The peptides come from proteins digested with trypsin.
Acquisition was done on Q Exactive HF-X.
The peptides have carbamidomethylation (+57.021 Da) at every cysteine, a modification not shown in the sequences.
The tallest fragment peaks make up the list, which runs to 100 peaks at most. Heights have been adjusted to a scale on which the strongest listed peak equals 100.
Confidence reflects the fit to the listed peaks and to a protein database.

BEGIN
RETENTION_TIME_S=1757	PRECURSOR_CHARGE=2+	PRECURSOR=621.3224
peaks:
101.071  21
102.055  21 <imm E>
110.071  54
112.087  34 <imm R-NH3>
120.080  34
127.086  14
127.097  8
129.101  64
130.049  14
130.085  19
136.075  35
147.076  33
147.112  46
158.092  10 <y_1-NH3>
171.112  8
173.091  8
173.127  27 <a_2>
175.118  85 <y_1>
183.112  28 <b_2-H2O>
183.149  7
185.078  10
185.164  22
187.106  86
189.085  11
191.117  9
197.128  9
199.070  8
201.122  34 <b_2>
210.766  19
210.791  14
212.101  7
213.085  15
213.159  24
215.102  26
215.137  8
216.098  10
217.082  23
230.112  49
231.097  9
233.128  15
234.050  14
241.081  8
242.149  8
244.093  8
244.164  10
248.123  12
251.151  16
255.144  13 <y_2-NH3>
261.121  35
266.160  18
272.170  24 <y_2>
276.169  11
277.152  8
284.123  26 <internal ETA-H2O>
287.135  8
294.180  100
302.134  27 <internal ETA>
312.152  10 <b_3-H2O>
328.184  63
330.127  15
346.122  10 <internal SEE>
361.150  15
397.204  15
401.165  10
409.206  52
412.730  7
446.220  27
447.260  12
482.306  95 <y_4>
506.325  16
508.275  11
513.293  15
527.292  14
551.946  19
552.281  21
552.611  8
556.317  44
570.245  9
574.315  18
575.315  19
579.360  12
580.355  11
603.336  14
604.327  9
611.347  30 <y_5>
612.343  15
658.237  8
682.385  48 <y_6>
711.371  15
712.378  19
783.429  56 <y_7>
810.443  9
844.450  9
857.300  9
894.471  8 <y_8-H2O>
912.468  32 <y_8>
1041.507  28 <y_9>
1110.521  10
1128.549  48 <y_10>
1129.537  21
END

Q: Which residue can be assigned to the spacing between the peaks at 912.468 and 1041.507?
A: Here the gap is 129.039, a match for glutamate (E) with its residue mass of 129.043.

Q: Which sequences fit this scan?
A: ISEETAEPIPR
Est. probability: 99%

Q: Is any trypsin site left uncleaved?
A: There are none.

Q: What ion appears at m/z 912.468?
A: The ion y_8 gives the peak at m/z 912.468; it corresponds to the last 8 residues (ETAEPIPR), charge 1+.